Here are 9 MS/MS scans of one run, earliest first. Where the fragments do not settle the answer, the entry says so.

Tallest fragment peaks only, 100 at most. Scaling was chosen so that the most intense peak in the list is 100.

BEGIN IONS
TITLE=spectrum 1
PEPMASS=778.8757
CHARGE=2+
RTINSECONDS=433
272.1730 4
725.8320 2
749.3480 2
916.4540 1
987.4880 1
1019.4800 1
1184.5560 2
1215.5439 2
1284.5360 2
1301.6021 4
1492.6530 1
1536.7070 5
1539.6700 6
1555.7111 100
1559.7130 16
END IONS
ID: EIEHVM(ox)NVGNQNR at M+1 (prob. 55%)
Peak labels: y10+ (1184.56)

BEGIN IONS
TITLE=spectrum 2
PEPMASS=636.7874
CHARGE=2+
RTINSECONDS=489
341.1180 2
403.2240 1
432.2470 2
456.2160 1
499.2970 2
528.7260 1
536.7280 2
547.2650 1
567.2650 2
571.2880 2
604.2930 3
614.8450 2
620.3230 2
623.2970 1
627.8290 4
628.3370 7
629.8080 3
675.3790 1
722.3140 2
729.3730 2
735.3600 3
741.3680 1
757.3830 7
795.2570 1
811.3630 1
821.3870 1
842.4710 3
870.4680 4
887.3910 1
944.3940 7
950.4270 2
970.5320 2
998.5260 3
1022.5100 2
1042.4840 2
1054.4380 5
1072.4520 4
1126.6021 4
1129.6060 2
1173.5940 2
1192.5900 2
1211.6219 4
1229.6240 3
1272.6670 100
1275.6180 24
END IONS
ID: SIQGD(-h2o)GEGDGDLK (prob. 30%); alternatively SIQGDGE(-h2o)GDGDLK (prob. 10%)
Positional isomers that this scan does not fully resolve.
Peak labels for the first candidate: y10+ (944.39); y11-H2O+ (1054.44); y11+ (1072.45); y6+ (604.29); y11++ (536.73); y4+ (432.25); y5+ (547.27); y9+ (887.39)

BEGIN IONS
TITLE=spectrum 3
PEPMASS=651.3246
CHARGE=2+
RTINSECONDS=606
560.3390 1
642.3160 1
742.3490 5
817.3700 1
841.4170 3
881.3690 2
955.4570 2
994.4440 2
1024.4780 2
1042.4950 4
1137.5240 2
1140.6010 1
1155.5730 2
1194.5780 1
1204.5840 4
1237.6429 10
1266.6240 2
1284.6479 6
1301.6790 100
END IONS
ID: PPIIEGNM(ox)ESAK (prob. 85%)
Mods: oxidation on M8
Formula: C55H92N14O20S
Mass error: +1.0 ppm
Peak labels: y11+ (1204.58); y9+ (994.44); y8+ (881.37); b11-H2O+ (1137.52); precursor-H2O++ (642.32); y8-CH4SO+ (817.37)

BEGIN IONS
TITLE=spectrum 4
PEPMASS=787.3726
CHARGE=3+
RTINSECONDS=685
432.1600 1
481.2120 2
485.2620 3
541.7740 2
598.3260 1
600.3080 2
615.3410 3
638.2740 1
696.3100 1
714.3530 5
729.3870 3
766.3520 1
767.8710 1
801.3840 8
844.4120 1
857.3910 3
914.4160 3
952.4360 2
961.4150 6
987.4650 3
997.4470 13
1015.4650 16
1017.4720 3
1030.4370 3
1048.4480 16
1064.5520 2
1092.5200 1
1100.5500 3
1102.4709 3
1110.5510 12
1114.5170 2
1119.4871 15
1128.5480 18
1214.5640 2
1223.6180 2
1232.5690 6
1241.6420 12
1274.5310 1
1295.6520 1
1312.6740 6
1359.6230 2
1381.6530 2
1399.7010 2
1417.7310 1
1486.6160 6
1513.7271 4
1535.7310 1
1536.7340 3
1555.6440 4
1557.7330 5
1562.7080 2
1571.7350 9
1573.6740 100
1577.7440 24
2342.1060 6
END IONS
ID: M(ox)VRPNQDGTLIASC(cam)SND(-h2o)QTVR (prob. 30%); alternatively M(ox)VRPNQDGTLIASC(cam)SNDQT(-h2o)VR (prob. 30%); alternatively MVRP(ox)NQDGTLIASC(cam)SND(-h2o)QTVR (prob. 25%)
Positional isomers that this scan does not fully resolve.
Peak labels for the first candidate: b10+ (1128.55); y9+ (1048.45); b9+ (1015.47); y10+ (1119.49); b9-H2O+ (997.45); b11+ (1241.64); y7+ (801.38); b12+ (1312.67); y8+ (961.42); y11+ (1232.57); y6+ (714.35); a10+ (1100.55); b7+ (857.39); b8+ (914.42); y9-H2O+ (1030.44); a9+ (987.47); y8++ (481.21); y5+ (600.31); b13+ (1399.70); b11-H2O+ (1223.62); y11-H2O+ (1214.56); b10-CH4SO+ (1064.55); b12-NH3+ (1295.65)

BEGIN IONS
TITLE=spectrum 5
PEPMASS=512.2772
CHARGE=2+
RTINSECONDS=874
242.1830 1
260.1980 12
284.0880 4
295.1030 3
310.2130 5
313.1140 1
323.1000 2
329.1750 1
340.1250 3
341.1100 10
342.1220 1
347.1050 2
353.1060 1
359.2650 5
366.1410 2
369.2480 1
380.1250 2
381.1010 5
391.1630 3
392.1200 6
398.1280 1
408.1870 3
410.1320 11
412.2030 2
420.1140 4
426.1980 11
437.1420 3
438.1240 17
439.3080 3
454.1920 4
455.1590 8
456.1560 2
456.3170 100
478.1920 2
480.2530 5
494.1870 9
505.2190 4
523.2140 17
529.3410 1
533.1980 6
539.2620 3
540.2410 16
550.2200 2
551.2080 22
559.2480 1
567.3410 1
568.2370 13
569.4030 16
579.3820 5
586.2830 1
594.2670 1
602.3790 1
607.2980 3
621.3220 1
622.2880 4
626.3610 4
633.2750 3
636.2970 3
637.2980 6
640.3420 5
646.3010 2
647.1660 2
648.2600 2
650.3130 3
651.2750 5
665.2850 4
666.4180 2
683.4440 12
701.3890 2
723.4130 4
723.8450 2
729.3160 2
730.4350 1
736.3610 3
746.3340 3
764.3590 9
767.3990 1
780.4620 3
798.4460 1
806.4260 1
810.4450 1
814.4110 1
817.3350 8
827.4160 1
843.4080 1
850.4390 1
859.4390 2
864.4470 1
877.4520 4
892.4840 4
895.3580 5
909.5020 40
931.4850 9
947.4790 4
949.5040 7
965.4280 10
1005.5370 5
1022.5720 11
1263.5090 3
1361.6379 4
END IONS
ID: GGQ(-nh3)DNIPVLK (prob. 70%)
Peak labels: y4+ (456.32); y8+ (909.50); b6-NH3+ (551.21); b5-NH3+ (438.12); y5+ (569.40); a6+ (540.24); b6+ (568.24); y6+ (683.44); y2+ (260.20); b4+ (341.11); b8+ (764.36); b5+ (455.16); y9-NH3+ (949.50); a7+ (637.30); y3+ (359.27); int. IPV (310.21); int. Q(-nh3)DNI (454.19); b7+ (665.29); y8-NH3+ (892.48); b9+ (877.45); int. GQ(-nh3)D (284.09); b5-H2O+ (437.14); b8-H2O+ (746.33); y7-H2O+ (780.46); a8+ (736.36); b7-NH3+ (648.26); b4-H2O+ (323.10); b6-H2O+ (550.22); y6-NH3+ (666.42); b9-H2O+ (859.44); a4+ (313.11); int. GQ(-nh3)DN (398.13)

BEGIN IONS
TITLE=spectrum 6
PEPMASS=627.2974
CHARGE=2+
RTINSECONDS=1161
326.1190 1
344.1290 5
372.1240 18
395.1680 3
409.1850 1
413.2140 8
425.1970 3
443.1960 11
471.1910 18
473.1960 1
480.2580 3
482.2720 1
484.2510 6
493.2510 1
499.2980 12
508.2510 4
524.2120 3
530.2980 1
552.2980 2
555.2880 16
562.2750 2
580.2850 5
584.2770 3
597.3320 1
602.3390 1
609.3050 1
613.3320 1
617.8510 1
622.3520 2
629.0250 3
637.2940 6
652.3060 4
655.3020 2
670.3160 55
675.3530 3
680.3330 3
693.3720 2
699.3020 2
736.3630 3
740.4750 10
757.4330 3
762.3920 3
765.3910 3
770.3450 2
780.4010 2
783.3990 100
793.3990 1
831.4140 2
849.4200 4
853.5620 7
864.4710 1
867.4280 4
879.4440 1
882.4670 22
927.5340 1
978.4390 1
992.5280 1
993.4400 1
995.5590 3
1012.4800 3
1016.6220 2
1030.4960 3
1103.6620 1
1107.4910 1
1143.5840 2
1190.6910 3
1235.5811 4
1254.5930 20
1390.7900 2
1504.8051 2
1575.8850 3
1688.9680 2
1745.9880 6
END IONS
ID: C(pyrocam)DLVLDAAHEK (prob. 75%)
Peak labels: y7+ (783.40); y6+ (670.32); y8+ (882.47); b4+ (471.19); b3+ (372.12); y5+ (555.29); a4+ (443.20); y3+ (413.21); y4+ (484.25); a3+ (344.13); y6-H2O+ (652.31); y9+ (995.56); int. DAAH (395.17); y7-H2O+ (765.39); b5+ (584.28); b6+ (699.30); b7+ (770.35); int. AAHE (409.19); b9+ (978.44)

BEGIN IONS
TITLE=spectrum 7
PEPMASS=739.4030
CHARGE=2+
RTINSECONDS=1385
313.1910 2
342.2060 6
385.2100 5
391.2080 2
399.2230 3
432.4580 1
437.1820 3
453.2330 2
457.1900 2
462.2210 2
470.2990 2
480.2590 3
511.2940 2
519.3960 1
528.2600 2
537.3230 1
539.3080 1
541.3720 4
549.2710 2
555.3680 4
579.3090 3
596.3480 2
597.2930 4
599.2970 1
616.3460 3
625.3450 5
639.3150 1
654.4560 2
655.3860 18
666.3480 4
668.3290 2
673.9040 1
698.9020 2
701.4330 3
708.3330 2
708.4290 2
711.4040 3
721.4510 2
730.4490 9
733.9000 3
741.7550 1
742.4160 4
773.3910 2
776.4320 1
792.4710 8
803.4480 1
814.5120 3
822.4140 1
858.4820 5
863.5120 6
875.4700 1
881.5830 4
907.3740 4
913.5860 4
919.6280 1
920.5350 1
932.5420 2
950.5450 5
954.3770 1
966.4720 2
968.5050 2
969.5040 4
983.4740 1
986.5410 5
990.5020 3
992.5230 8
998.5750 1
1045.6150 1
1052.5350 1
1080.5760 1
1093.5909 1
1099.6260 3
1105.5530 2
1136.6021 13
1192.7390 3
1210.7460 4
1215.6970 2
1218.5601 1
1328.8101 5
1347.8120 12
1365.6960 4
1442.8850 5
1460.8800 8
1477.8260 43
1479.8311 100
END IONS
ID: (fo)-SLLGESAPALHLNK (prob. 80%); alternatively S(fo)LLGESAPALHLNK (prob. 5%)
Positional isomers that this scan does not fully resolve.
Peak labels for the first candidate: y11+ (1136.60); y7+ (792.47); b3+ (342.21); y8+ (863.51); y9+ (950.55); y12++ (625.35); b13++ (666.35); b6-H2O+ (597.29); b4+ (399.22); y12-H2O++ (616.35); b7-H2O+ (668.33); y4+ (511.29); y9-H2O+ (932.54); b5+ (528.26)

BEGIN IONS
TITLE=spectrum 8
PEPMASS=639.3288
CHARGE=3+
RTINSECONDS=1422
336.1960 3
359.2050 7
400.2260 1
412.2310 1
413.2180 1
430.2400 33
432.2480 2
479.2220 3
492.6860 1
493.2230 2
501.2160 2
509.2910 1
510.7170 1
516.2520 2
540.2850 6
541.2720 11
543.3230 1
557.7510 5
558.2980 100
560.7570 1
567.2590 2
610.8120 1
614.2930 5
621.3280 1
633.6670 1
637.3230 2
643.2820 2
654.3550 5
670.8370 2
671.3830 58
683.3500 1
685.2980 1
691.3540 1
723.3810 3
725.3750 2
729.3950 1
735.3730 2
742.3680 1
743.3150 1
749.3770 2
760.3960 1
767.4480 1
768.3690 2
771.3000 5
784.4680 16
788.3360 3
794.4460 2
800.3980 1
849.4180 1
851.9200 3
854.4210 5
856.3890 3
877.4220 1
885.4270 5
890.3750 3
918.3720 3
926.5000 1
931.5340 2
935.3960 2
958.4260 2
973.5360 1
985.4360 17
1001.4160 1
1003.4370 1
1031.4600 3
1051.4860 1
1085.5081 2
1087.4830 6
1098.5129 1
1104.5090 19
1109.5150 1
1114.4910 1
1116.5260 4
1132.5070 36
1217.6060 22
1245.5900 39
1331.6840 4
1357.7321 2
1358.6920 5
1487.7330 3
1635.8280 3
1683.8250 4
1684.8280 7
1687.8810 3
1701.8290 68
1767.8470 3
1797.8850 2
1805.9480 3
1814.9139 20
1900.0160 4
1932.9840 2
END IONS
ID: TLD(-h2o)SWRDEFLIQASPR (prob. 40%); alternatively TLDS(-h2o)WRDEFLIQASPR (prob. 25%); alternatively TLDSWRD(-h2o)EFLIQASPR (prob. 15%)
Positional isomers that this scan does not fully resolve.
Peak labels for the first candidate: y5+ (558.30); y14+ (1701.83); y6+ (671.38); b10+ (1245.59); b9+ (1132.51); y4+ (430.24); y15+ (1814.91); a9+ (1104.51); b8+ (985.44); y7+ (784.47); y5-NH3+ (541.27); y14-H2O+ iso1 (1684.83); y3+ (359.21); y5-H2O+ (540.29); b9-H2O++ (557.75); b10-H2O++ (614.29); y6-NH3+ (654.36); y14-H2O+ (1683.83); y6++ (336.20); b7+ (856.39); b5-H2O+ (567.26); b8++ (493.22); y8+ (931.53); b11-H2O++ (670.84); y15-NH3+ (1797.89); y4-H2O+ (412.23); y7-NH3+ (767.45); b9-H2O+ (1114.49); y4-NH3+ (413.22)

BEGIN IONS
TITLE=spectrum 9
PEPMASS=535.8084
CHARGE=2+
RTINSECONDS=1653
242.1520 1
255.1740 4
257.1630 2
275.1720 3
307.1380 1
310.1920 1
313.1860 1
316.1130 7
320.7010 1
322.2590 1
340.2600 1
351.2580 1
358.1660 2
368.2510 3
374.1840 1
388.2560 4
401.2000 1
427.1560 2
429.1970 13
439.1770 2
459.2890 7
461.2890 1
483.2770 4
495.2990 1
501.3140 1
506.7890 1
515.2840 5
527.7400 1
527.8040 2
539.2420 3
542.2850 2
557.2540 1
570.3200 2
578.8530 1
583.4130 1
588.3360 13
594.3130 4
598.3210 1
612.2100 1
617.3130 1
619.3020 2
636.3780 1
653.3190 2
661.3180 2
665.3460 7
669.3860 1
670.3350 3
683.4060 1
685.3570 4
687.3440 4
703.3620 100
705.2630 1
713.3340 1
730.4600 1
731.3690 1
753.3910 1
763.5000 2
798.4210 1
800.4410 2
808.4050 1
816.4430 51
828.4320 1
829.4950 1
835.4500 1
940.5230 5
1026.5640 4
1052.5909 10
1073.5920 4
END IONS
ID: (fo)-LLIDEAIQK (prob. 85%)
Mods: formylation on the N-terminus
Formula: C48H83N11O16
Mass error: +0.3 ppm
Peak labels: y6+ (703.36); y7+ (816.44); y5+ (588.34); int. IDEA (429.20); int. DEA (316.11); y4+ (459.29); b6-H2O+ (665.35); y3+ (388.26); b5-H2O+ (594.31); y6-H2O+ (685.36); b2+ (255.17); b4+ (483.28); b3+ (368.25); y2+ (275.17); y5-H2O+ (570.32); y2-H2O+ (257.16); int. AIQ (313.19); y7-H2O+ (798.42); int. IQ (242.15); a3+ (340.26)

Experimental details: Origin (species): Mus musculus. Brain tissue sonicated in urea/SDS lysis buffer, lipid and nucleic acid removal, pre-clearing, enrichment of azide-labelled proteins on DBCO agarose beads, digestion, desalting; nanoElute C18 25 cm, 32 min gradient, timsTOF Pro DDA-PASEF. Sample details: extract: BONCAT-labelled protein enrichment (DBCO beads). The protease here was trypsin. Spectra from timsTOF Pro.